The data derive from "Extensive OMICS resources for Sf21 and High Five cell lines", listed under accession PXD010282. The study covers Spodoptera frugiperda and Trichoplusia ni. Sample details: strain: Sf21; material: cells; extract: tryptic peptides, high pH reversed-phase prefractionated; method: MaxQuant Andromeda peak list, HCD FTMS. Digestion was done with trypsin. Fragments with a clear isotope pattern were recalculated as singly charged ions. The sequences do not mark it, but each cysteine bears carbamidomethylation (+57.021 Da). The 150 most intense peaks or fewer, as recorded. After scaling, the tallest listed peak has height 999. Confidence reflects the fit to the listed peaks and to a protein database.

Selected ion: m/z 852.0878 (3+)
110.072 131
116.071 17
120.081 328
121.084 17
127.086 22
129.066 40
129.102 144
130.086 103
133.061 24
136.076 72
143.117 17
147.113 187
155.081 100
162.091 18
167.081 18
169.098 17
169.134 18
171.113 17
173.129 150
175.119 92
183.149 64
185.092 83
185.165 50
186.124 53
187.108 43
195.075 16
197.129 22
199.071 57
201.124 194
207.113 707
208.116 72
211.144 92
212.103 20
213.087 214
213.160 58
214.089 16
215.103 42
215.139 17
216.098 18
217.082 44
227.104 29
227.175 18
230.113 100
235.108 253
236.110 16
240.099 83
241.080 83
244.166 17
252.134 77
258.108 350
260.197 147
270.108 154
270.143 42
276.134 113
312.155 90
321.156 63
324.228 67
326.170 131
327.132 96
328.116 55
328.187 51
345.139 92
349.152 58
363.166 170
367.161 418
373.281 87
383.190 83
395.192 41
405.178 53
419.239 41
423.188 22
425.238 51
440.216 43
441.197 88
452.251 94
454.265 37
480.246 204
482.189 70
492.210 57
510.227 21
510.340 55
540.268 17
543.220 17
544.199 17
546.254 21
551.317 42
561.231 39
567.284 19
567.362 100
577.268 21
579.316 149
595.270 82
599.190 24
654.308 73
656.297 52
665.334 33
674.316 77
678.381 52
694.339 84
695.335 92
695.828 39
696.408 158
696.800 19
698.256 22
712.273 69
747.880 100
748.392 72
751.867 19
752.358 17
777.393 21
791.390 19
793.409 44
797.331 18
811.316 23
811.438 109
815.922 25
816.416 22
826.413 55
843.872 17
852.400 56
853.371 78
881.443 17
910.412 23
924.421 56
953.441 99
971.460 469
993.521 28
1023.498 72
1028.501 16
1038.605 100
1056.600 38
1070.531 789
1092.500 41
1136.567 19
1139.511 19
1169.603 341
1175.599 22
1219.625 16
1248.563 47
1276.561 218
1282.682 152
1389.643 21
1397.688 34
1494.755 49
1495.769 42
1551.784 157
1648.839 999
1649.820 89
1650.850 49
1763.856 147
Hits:
1. SFQESLVDPGPDLVVCDEGHLLK (99%)
PTMs: only the fixed ones
Elemental formula: C112H176N28O38S
Monoisotopic mass: 2553.2421 Da
Matched intensity: 72%
Cleavages seen: 18 of 22
Explained peaks: y_15+ 1648.839; y_9+ 1070.531; a_2+ 207.113; y_8+ 971.460; int(DPGP) 367.161; int(QE) 258.108; y_10+ 1169.603; imm. F 120.081; b_2+ 235.108; int(DP) 213.087; int(PGPDL) 480.246; int(SL) 201.124; y_1+ 147.113; b_3+ 363.166; y_6+ 696.408; y_14+ 1551.784; int(DPG) 270.108; y_11+ 1282.682; int(SL-CO) 173.129; int(PGPDLV) 579.316; y_16+ 1763.856; y_2+ 260.197; y_1-H2O+ 129.102; imm. H 110.072; int(PDL) 326.170; int(FQ) 276.134; y_7+ 811.438; y_1-NH3+ 130.086; int(QE-CO) 230.113; y_13++ 747.880; y_5+ 567.362; int(PG) 155.081; int(QES-H2O) 327.132; int(QES) 345.139; int(VDP) 312.155; y_3+ 373.281; int(QE-H2O) 240.099; int(GPDL) 383.190; int(DP-CO) 185.092; int(PGP) 252.134; b_6-H2O+ 674.316; a_2+ isotope 208.116; int(LV) 213.160; int(ES-H2O) 199.071; b_4+ 492.210; y_4+ 510.340; int(FQE) 405.178; int(LVD) 328.187; int(LVDP) 425.238; int(LV-CO) 185.165; y_13+ 1494.755; int(ES) 217.082; int(VD-CO) 187.108; int(VD) 215.103; y_13+ isotope 1495.769; b_5-H2O+ 561.231; y_15-H2O++ 815.922; int(PG-CO) 127.086; b_7+ 791.390; b_21-NH3++ 1139.511; int(LL) 227.175; imm. F isotope 121.084; b_2+ isotope 236.110; int(DP) isotope 214.089